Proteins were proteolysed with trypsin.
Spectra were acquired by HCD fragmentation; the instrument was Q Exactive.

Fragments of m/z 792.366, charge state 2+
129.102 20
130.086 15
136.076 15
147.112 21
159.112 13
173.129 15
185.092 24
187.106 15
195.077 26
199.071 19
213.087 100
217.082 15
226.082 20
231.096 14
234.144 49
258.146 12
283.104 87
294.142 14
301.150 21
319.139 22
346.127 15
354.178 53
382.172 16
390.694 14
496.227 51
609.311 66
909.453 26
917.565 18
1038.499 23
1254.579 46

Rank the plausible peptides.
ETVSEESNVLC(+45.99)LSK (almost certain)

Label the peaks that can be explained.
147.112 → y1
234.144 → y2
496.227 → y4
609.311 → y5
909.453 → y8
1038.499 → y9
1254.579 → y11
231.096 → b2
129.102 → y1-H2O
130.086 → y1-NH3
213.087 → b2-H2O
159.112 → internal VS-CO
187.106 → internal VS
199.071 → internal SE-H2O
217.082 → internal SE
301.150 → internal SNV
346.127 → internal SEE

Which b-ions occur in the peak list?
b2.